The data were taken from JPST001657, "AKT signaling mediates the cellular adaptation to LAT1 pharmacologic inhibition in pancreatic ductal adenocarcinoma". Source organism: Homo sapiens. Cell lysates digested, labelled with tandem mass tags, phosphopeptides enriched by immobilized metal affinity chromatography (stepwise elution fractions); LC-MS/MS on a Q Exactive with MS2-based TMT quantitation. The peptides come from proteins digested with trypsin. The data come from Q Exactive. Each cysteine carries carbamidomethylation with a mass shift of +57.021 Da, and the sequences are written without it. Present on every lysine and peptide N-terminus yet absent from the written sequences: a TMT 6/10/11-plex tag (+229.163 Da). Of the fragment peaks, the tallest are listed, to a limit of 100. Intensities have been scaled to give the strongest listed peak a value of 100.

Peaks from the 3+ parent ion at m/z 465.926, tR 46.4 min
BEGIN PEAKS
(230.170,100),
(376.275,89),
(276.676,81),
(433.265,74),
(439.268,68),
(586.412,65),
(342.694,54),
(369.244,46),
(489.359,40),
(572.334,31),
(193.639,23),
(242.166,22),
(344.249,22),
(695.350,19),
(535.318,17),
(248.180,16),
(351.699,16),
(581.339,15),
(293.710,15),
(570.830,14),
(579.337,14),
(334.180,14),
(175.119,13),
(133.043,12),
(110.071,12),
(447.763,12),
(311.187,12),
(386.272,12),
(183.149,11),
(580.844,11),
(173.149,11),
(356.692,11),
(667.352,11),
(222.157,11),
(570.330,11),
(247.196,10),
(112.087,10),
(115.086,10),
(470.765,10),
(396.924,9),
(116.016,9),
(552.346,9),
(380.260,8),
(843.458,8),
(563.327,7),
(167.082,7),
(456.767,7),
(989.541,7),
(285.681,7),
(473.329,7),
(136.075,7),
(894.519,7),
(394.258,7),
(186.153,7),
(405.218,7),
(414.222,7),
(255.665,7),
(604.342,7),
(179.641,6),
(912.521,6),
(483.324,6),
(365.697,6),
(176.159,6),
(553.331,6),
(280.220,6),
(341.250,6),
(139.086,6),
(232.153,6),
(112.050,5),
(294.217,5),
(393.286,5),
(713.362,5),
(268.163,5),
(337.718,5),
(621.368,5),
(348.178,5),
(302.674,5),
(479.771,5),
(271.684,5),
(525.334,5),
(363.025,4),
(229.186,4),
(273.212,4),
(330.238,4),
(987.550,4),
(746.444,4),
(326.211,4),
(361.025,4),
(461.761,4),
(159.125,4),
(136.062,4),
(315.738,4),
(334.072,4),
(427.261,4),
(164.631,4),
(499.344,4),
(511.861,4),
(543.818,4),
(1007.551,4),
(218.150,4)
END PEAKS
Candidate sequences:
1. RPS[Phospho]CPLK | 99%
Elemental formula: C52[13C]8H105N14[15N]2O17PS
Theoretical neutral mass: 1394.7511 Da
Intensity explained: 43%
Organism: Homo sapiens
Neutral mass: 1394.756 Da
Residues the ladder does not order: none
Identified fragments: y1+ at 376.275; y2+ at 489.359; y3+ at 586.412; y3++ at 293.710; y4+ at 746.444; b1+ at 386.272; b1++ at 193.639; b2+ at 483.324; b2++ at 242.166; y6-H3PO4+ at 912.521; y6-H3PO4++ at 456.767; b3-H3PO4+ at 552.346; b3-H3PO4++ at 276.676; b4-H3PO4++ at 356.692; b5-H3PO4++ at 405.218; b6-H3PO4++ at 461.761; precursor-H3PO4+++ at 433.265; imm R-NH3 at 112.087; imm C(cam) at 133.043; tag ion at 230.170